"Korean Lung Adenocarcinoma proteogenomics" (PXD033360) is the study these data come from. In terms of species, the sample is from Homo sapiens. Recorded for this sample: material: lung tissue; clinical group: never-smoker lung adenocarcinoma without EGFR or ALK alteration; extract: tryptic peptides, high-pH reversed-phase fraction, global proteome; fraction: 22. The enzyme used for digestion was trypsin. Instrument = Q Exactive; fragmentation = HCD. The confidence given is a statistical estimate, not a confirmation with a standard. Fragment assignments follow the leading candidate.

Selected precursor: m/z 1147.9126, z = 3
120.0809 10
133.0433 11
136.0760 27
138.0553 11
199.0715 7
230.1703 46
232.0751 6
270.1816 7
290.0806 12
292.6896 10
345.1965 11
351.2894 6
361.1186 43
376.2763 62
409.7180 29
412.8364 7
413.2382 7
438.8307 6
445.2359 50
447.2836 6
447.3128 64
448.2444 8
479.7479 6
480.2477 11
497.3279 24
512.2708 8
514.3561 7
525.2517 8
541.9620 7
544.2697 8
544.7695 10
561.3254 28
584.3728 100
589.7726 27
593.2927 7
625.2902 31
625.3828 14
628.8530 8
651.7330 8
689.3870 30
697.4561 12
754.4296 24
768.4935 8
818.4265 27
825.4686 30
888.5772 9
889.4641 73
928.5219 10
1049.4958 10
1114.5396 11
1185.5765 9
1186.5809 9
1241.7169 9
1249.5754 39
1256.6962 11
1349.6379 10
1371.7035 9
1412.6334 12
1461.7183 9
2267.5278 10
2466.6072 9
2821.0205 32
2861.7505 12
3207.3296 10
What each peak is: [(376.2763, "y1"), (447.3128, "y2"), (584.3728, "y3"), (292.6896, "y3 2+"), (697.4561, "y4"), (768.4935, "y5"), (928.5219, "y6"), (1256.6962, "y9"), (628.8530, "y9 2+"), (448.2444, "b2"), (561.3254, "b3"), (689.3870, "b4"), (818.4265, "b5"), (889.4641, "b6"), (1049.4958, "b7"), (1249.5754, "b9"), (1412.6334, "b10"), (497.3279, "b3-CH4SO"), (625.3828, "b4-CH4SO"), (754.4296, "b5-CH4SO"), (825.4686, "b6-CH4SO"), (1114.5396, "b8-CH4SO"), (1185.5765, "b9-CH4SO"), (1461.7183, "b11-CH4SO"), (232.0751, "internal AC[Carbamidomethyl]"), (270.1816, "internal LVG"), (290.0806, "internal C[Carbamidomethyl]E"), (361.1186, "internal EAC[Carbamidomethyl]"), (120.0809, "imm. F"), (133.0433, "imm. C(cam)"), (136.0760, "imm. Y"), (230.1703, "tag ion"), (1186.5809, "b9-CH4SO 13C")]
Match: [TMT6plex]-M[Oxidation]ALQEAC[Carbamidomethyl]EAYLVGLFEDTNLC[Carbamidomethyl]AIHAK[TMT6plex]
Posterior probability: 0.99
Other candidates: none found
Modifications: a TMT 6/10/11-plex tag on the N-terminus, oxidation on M1, carbamidomethylation on C7, carbamidomethylation on C21 and a TMT 6/10/11-plex tag on K26 | Bonds covered: 15 of 25 | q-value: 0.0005 | Protein match: Histone H3.1 (H3C1, P68431) | Organism: Homo sapiens | Neutral mass: 3440.716 Da | Termini: one end was not made by the enzyme